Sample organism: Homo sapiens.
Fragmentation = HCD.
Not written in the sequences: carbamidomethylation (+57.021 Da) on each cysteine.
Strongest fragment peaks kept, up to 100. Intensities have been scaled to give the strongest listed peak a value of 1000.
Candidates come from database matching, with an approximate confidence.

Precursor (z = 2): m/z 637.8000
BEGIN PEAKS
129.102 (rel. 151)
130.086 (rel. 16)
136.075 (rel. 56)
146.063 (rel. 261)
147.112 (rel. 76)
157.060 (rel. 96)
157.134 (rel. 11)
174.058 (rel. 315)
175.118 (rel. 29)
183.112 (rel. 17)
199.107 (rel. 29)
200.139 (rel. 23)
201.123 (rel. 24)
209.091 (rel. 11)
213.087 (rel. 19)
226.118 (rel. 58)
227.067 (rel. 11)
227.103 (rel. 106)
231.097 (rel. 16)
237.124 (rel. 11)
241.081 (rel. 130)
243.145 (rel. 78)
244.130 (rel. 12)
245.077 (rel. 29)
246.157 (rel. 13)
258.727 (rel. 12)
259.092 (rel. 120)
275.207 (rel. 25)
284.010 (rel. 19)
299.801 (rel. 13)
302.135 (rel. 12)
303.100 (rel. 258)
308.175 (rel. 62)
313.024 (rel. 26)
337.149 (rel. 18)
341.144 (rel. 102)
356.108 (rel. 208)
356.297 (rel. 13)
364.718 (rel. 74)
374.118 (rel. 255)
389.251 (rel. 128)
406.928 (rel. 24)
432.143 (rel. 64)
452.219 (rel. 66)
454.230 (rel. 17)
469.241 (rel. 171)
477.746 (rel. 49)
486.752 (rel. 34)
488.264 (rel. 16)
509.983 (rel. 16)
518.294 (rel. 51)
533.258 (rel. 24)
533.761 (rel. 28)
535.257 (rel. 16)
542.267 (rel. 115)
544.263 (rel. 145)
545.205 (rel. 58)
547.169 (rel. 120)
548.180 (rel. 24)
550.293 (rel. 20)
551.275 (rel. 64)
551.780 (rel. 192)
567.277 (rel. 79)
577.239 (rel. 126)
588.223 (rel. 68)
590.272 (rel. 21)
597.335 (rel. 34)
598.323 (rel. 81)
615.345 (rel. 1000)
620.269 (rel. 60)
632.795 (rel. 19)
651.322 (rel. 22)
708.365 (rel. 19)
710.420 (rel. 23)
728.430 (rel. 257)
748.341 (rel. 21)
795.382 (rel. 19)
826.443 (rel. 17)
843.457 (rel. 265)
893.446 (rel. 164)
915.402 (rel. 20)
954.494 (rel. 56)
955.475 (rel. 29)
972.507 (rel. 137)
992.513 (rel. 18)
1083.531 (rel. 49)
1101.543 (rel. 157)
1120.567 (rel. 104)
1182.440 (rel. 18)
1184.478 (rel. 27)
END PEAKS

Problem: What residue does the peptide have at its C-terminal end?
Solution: The residue is lysine (K).

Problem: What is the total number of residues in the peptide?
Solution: A total of 10 residues.

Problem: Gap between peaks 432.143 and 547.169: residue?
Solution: Gap 115.026: aspartate (D), residue mass 115.027.

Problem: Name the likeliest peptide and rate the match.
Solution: [+42.0106]-MEEDLPENKK, probability 99%

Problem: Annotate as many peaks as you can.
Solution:
| m/z | ion |
|---|---|
| 147.112 | y1+ |
| 275.207 | y2+ |
| 389.251 | y3+ |
| 518.294 | y4+ |
| 615.345 | y5+ |
| 308.175 | y5++ |
| 728.430 | y6+ |
| 364.718 | y6++ |
| 843.457 | y7+ |
| 972.507 | y8+ |
| 486.752 | y8++ |
| 1101.543 | y9+ |
| 551.275 | y9++ |
| 174.058 | b1+ |
| 303.100 | b2+ |
| 432.143 | b3+ |
| 547.169 | b4+ |
| 129.102 | y1-H2O+ |
| 130.086 | y1-NH3+ |
| 597.335 | y5-H2O+ |
| 598.323 | y5-NH3+ |
| 710.420 | y6-H2O+ |
| 954.494 | y8-H2O+ |
| 955.475 | y8-NH3+ |
| 477.746 | y8-H2O++ |
| 1083.531 | y9-H2O+ |
| 542.267 | y9-H2O++ |
| 146.063 | a1+ |
| 199.107 | int PE-CO |
| 209.091 | int PE-H2O |
| 227.067 | int ED-H2O |
| 227.103 | int PE |
| 231.097 | int EE-CO |
| 241.081 | int EE-H2O |
| 243.145 | int NK |
| 245.077 | int ED |
| 259.092 | int EE |
| 341.144 | int PEN |
| 356.108 | int EED-H2O |
| 374.118 | int EED |
| 454.230 | int LPEN |
| 469.241 | int PENK |

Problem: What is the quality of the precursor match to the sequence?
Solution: The theoretical value, m/z 637.8003, yields a relative error of -0.4 ppm.

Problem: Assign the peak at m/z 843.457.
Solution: The identity of the m/z 843.457 peak is y7+: the last 7 residues (DLPENKK), charge 1+.